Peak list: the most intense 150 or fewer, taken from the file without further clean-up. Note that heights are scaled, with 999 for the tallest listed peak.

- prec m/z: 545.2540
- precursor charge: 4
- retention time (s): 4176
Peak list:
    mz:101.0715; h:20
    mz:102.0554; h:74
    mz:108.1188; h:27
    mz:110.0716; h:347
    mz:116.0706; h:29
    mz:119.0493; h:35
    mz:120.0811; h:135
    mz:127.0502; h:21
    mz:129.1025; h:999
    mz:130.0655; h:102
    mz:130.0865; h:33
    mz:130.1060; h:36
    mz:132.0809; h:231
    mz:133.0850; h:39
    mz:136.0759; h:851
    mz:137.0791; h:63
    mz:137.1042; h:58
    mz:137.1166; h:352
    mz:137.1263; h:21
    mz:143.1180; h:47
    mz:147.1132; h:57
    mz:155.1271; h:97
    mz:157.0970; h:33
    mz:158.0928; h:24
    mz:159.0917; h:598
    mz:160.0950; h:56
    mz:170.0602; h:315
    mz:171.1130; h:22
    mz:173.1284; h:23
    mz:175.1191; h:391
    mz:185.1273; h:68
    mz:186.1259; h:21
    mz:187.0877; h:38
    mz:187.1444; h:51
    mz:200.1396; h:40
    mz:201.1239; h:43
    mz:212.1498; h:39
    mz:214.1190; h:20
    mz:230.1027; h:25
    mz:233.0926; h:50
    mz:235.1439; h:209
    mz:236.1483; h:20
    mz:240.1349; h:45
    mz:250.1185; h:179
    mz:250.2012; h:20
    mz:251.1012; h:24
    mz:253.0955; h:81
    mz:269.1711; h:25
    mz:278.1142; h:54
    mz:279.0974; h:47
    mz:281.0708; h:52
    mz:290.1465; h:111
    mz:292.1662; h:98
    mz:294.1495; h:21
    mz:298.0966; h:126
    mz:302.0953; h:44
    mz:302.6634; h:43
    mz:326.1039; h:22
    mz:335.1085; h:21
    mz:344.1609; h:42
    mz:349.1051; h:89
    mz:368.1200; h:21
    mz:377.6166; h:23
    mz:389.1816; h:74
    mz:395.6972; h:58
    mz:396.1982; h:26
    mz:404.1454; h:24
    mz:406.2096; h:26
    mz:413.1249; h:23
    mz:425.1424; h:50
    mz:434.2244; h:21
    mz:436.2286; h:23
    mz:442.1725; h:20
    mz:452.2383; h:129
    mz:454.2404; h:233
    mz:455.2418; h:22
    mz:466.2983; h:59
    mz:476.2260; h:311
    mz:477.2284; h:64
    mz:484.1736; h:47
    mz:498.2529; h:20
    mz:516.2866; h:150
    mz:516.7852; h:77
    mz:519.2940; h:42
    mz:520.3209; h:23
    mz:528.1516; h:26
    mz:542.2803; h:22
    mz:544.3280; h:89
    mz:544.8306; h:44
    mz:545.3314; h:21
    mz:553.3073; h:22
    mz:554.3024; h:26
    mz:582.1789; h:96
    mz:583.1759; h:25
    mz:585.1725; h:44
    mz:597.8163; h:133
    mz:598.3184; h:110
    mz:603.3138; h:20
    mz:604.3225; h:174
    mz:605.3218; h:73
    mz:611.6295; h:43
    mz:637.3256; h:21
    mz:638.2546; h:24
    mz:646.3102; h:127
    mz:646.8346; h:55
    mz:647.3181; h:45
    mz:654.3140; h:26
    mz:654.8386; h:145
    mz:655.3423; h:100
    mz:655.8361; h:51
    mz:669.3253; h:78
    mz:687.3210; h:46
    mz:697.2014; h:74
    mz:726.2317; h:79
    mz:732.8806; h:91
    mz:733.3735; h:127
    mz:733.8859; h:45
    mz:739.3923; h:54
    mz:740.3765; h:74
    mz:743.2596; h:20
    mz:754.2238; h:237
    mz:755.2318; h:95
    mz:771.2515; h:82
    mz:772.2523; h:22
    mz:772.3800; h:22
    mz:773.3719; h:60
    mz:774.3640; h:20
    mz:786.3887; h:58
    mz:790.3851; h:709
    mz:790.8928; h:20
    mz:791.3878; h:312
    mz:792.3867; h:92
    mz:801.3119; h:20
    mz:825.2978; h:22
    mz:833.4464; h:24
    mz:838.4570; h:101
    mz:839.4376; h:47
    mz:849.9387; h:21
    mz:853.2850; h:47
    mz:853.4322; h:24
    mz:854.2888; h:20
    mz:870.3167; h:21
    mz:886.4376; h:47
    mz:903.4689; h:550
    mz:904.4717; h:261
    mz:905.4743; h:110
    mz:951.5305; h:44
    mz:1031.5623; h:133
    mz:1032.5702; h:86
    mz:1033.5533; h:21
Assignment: WC(cam)HDN(deam)GVNYKIGEKWDR
ID confidence: confident, 99%
Chemical formula: C96H136N28O29S
Calculated monoisotopic mass: 2176.9749 Da
Error: +5.5 ppm
Explained intensity: 66%
Cleavages seen: 12 of 16
Observed mass: 2176.987 Da
Order not shown by the fragments: W1-H3, D4-N5, G12-E13
Matched peaks:
mz,ion
175.12,y1
290.15,y2
476.23,y3
604.32,y4
302.66,y4++
790.39,y6
395.70,y6++
903.47,y7
452.24,y7++
1031.56,y8
516.29,y8++
597.82,y9++
654.84,y10++
732.88,y12++
484.17,b3
771.25,b6
870.32,b7
158.09,y1-NH3
230.10,y3-NH3++
294.15,y4-NH3++
772.38,y6-H2O
886.44,y7-NH3
697.20,b5-NH3
349.11,b5-NH3++
754.22,b6-NH3
377.62,b6-NH3++
853.29,b7-NH3
743.26,a6
129.10,int. GV-CO
143.12,int. IG-CO
157.10,int. GV
171.11,int. IG
186.13,int. VN-CO
214.12,int. VN
250.12,int. NY-CO
253.10,int. HD
278.11,int. NY
292.17,int. YK
298.10,int. C(cam)H
368.12,int. HDN(deam)
406.21,int. NYK
413.12,int. C(cam)HD
425.14,int. HDN(deam)G
519.29,int. NYKI
528.15,int. C(cam)HDN(deam)
102.06,imm(E)
110.07,imm(H)
136.08,imm(Y)
159.09,imm(W)
130.11,int. GV-CO isotope
137.08,imm(Y) isotope
160.10,imm(W) isotope
396.20,y6++ isotope
477.23,y3 isotope
516.79,y8++ isotope
598.32,y9++ isotope
605.32,y4 isotope
655.34,y10++ isotope
755.23,b6-NH3 isotope
772.25,b6 isotope
791.39,y6 isotope
792.39,y6 2nd isotope
854.29,b7-NH3 isotope
904.47,y7 isotope
905.47,y7 2nd isotope
1032.57,y8 isotope

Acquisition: Origin (species): Homo sapiens. Experimental condition: material: breast tumour tissue (FFPE) spiked with super-SILAC mix. The peptides come from proteins digested with trypsin. Precursors were fragmented using HCD.